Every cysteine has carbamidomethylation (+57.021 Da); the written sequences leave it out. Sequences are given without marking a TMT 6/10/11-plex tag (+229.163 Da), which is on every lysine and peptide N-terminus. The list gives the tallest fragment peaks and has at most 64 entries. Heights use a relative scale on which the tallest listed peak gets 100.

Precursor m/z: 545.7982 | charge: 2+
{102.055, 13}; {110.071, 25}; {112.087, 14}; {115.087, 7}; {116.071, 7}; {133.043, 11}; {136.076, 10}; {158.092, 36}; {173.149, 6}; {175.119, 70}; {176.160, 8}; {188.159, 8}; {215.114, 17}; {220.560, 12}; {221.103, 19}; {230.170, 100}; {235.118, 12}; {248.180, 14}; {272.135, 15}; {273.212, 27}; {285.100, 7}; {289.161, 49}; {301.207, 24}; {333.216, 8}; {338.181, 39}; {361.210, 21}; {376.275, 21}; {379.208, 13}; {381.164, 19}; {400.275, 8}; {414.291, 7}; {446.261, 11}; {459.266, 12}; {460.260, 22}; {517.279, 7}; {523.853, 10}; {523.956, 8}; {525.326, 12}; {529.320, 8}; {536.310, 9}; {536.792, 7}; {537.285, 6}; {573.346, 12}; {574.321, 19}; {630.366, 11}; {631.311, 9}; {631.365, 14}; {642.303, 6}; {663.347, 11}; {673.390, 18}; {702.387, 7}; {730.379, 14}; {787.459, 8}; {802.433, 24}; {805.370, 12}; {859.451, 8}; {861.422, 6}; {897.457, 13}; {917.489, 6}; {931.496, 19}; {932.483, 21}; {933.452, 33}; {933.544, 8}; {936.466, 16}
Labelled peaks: 102.055 (immonium E) | 112.087 (immonium R-NH3) | 158.092 (y1-NH3+) | 175.119 (y1+) | 215.114 (y2-NH3+) | 230.170 (tag ion) | 272.135 (y3-NH3+) | 289.161 (y3+) | 333.216 (a1+) | 361.210 (b1+) | 536.792 (p-H2O++) | 537.285 (p-NH3++) | 574.321 (b3+) | 631.311 (y6+) | 673.390 (b4+) | 730.379 (y7+) | 802.433 (b5+) | 859.451 (b6+)
Top candidate: MVNVEGGR
Posterior probability: 99%
Calculated mass: 1089.5804 Da; Mass error: +1.4 ppm; Share of listed intensity explained: 43%; Specificity: one end was not made by the enzyme; Order not shown by the fragments: none

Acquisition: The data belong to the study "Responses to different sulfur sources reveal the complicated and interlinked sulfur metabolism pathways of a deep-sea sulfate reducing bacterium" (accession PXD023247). The sample originates from Oceanidesulfovibrio marinus. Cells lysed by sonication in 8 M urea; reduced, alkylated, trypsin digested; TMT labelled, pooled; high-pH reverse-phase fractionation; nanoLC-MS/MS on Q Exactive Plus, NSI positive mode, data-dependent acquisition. Conditions of this sample: run type: fraction series; strain: CS1; material: cells. Proteins were cut into peptides with trypsin. The spectra come from Q Exactive Plus, and fragmentation was by HCD.